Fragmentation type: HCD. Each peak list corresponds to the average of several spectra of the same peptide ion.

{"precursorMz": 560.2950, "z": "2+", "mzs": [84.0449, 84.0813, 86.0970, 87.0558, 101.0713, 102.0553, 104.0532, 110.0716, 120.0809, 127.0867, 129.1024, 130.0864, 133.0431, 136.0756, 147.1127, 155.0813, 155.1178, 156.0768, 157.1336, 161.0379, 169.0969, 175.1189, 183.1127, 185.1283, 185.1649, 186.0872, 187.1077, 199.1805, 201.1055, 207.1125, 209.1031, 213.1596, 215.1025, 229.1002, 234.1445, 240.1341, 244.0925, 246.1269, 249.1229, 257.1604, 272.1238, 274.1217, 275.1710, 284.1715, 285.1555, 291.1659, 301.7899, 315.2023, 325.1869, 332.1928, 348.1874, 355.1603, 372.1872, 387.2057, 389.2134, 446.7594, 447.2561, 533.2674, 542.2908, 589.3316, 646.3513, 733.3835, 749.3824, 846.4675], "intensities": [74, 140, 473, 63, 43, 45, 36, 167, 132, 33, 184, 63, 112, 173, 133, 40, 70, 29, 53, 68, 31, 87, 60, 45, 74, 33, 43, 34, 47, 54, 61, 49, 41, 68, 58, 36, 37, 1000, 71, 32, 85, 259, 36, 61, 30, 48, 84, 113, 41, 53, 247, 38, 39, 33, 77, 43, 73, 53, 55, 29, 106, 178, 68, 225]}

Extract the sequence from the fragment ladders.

The 2+ precursor ion, m/z 560.2950, has neutral mass 1118.575 Da.

y-ion series, C-terminus onward, starting at 19.018 (water plus a proton):
y1 147.1127: +128.0949 = K
y2 275.1710: +128.0583 = Q
y3 389.2134: +114.0424 = N
y5 589.3316: +200.1182 = a gap consistent with L/I + S, or T + V
y6 646.3513: +57.0197 = G
y7 733.3835: +87.0322 = S
y8 846.4675: +113.0840 = L/I
From: last y ion; to: whole peptide (MH+); difference: 273.12 = a gap consistent with S + W

Here is the b series, read from the N-terminus and starting from a proton (1.007):
b2 274.1217: +273.1144 = a gap consistent with S + W
b3 387.2057: +113.0840 = L/I

Together the steps give [273.1144 Da]LSG[200.1182 Da]NQK, with each open stretch written as its mass. Any L could be I.

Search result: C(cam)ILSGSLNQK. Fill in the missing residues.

273.1144: C(cam)I, 273.115 by calculation
200.1182: SL, 200.116 by calculation
The whole peptide comes to 1118.575 Da, against 1118.575 measured.

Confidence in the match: almost certain, 99%
Annotation: 84.0449 [imm Q-NH3], 84.0813 [imm K-NH3], 86.0970 [imm L/I], 87.0558 [imm N], 101.0713 [imm Q], 129.1024 [y1-H2O], 130.0864 [y1-NH3], 133.0431 [a1], 147.1127 [y1], 246.1269 [a2], 257.1604 [y2-H2O], 274.1217 [b2], 275.1710 [y2], 372.1872 [y3-NH3], 387.2057 [b3], 389.2134 [y3], 589.3316 [y5], 646.3513 [y6], 733.3835 [y7], 846.4675 [y8]